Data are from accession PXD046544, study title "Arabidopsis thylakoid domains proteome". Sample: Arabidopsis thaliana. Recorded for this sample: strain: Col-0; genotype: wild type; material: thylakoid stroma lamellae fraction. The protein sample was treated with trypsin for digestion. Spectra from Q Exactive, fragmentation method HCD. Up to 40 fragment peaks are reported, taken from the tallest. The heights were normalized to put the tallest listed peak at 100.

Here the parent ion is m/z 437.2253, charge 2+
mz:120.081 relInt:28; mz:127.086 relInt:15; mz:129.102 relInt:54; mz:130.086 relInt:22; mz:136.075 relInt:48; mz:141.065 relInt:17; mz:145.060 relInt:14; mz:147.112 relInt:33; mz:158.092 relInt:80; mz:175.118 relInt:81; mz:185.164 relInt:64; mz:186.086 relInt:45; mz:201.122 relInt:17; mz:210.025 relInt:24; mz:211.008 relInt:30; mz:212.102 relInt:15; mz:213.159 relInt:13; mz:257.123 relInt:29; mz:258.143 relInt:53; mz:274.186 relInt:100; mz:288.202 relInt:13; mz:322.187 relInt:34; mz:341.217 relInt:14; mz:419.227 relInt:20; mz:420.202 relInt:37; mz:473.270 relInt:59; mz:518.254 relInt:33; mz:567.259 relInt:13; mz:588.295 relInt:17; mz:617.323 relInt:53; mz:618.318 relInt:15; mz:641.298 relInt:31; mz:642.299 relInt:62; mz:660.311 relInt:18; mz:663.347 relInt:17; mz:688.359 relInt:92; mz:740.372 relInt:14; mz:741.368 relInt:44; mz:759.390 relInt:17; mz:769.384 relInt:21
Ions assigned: y1 (175.118) | y2 (274.186) | y4 (518.254) | y5 (617.323) | y6 (688.359) | y7 (759.390) | b2 (186.086) | b3 (257.123) | a2 (158.092)
Likeliest peptide: NAAVEDVR
Confidence: 99%
PTMs: none
Molecular formula: C35H60N12O14
Error: +1.0 ppm
Explained intensity: 38%
Bonds covered: 6 of 7
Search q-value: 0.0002
Neutral mass: 872.436 Da
Order not shown by the fragments: E5-D6